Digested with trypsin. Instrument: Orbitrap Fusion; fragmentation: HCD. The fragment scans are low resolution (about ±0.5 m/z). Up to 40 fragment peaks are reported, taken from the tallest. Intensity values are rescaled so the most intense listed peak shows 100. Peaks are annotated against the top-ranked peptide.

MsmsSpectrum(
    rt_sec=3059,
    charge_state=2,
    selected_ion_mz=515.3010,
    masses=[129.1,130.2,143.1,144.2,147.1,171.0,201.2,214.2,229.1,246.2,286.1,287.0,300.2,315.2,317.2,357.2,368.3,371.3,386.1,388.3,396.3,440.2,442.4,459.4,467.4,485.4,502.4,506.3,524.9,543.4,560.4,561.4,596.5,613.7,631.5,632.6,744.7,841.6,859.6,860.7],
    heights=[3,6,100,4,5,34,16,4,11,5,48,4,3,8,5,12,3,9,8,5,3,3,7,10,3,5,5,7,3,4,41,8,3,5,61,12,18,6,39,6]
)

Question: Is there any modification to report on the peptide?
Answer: No reportable modification.

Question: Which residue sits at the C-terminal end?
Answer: Lysine, K.

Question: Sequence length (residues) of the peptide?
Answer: Number of residues: 11.

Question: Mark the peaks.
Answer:
147.1	y1
246.2	y2
317.2	y3
388.3	y4
459.4	y5
560.4	y6
631.5	y7
744.7	y8
859.6	y9
171.0	b2
286.1	b3
129.1	y1-H2O
130.2	y1-NH3
229.1	y2-NH3
300.2	y3-NH3
841.6	y9-H2O
143.1	a2
371.3	a4 or y4-NH3
506.3	parent-H2O 2+
561.4	y6 iso1
632.6	y7 iso1
860.7	y9 iso1

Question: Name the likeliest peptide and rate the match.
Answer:
#1 GIDLATAAAVK, probability 0.99

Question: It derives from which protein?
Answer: Chaperonin GroEL (groEL, A0A1S1NYT7), residues 119 to 129; it is shared, with other genes numbering 2.

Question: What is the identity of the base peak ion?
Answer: m/z 143.1 is assigned as a2, that is, the first 2 residues (GI), charge 1+, minus CO.